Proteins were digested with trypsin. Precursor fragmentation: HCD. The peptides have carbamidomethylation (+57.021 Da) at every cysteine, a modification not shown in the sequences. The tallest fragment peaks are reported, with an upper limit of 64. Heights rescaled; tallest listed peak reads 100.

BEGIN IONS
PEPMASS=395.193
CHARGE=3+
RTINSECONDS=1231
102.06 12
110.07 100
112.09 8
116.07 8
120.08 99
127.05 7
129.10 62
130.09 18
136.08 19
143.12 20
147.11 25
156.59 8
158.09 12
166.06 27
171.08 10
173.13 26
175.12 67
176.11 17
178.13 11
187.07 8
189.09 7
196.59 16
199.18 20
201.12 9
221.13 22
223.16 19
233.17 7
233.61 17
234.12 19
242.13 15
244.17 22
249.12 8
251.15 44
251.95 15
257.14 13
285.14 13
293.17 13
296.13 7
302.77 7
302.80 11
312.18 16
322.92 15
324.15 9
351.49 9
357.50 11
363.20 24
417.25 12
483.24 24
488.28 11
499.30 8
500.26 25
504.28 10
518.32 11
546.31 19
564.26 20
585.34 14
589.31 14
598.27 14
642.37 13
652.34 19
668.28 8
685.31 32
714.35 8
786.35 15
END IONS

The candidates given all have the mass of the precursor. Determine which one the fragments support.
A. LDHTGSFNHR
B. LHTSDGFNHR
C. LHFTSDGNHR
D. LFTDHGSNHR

Option: C; peptide: LHFTSDGNHR. Matching b and y ions: 3 for A, 4 for B, 9 for C and 3 for D.

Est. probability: 99%
Marked peaks:
| m/z | ion |
|---|---|
| 175.12 | y1 |
| 312.18 | y2 |
| 156.59 | y2++ |
| 483.24 | y4 |
| 242.13 | y4++ |
| 598.27 | y5 |
| 685.31 | y6 |
| 786.35 | y7 |
| 357.50 | y9+++ |
| 251.15 | b2 |
| 158.09 | y1-NH3 |
| 233.61 | y4-NH3++ |
| 668.28 | y6-NH3 |
| 223.16 | a2 |
| 110.07 | immonium H |
| 112.09 | immonium R-NH3 |
| 120.08 | immonium F |